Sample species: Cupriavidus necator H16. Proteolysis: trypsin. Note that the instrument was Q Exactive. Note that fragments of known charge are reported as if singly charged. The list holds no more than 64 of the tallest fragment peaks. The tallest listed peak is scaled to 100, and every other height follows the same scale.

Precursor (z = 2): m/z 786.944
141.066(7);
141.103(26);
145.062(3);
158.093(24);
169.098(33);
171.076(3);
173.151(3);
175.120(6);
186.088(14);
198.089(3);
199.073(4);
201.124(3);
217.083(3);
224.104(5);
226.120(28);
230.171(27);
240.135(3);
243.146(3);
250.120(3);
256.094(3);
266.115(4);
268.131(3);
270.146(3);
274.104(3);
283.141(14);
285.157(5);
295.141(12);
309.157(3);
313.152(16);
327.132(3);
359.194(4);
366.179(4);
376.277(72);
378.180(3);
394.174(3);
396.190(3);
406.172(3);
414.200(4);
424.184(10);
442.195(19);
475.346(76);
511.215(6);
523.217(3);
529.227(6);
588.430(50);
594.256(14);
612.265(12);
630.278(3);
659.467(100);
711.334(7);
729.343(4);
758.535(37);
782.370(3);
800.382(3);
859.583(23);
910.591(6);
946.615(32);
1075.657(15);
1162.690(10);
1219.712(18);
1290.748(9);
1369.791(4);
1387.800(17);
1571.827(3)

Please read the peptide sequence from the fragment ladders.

Precursor m/z = 786.944, charge = 2+, neutral mass = 1571.873 Da.

y series from the C-terminal end, starting value H2O + H+ (19.018):
y1 376.277: +357.259 = K(+229.16)
y2 475.346: +99.069 = V
y3 588.430: +113.084 = L/I
y4 659.467: +71.037 = A
y5 758.535: +99.068 = V
y6 859.583: +101.048 = T
y7 946.615: +87.032 = S
y8 1075.657: +129.042 = E
y9 1162.690: +87.033 = S
y10 1219.712: +57.022 = G
y11 1290.748: +71.036 = A
y12 1387.800: +97.052 = P
Gap from the last y ion to MH+: 185.08 = perhaps A + N, or G + Q (order unknown)

The b ions, taken from the N-terminus, build up from a proton (1.007):
b2 186.088: +185.081 = perhaps A + N, or G + Q (order unknown)
b3 283.141: +97.053 = P

Result: [gap 185.081]PAGSESTVALVK[TMT6plex], incomplete where a mass is shown. Mass does not tell L from I, so L stands for either.

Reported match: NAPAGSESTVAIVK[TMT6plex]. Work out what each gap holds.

185.081 Da is NA, whose residues add up to 185.080.
Calculated mass 1571.872 Da; observed 1571.873 Da.

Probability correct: 99%
What each peak is: 141.103 -> int(AP-CO), 145.062 -> int(GS), 158.093 -> a2, 169.098 -> int(AP), 186.088 -> b2, 199.073 -> int(SE-H2O), 201.124 -> int(TV), 217.083 -> int(SE), 226.120 -> int(PAG), 230.171 -> whole tag, 240.135 -> int(APA), 256.094 -> int(GSE-H2O), 266.115 -> b3-NH3, 274.104 -> int(GSE), 283.141 -> b3, 313.152 -> int(PAGS), 359.194 -> int(STVA), 376.277 -> y1, 394.174 -> b5-NH3, 442.195 -> int(PAGSE), 475.346 -> y2, 529.227 -> int(PAGSES), 588.430 -> y3, 659.467 -> y4, 758.535 -> y5, 859.583 -> y6, 946.615 -> y7, 1075.657 -> y8, 1162.690 -> y9, 1219.712 -> y10, 1290.748 -> y11, 1369.791 -> y12-H2O, 1387.800 -> y12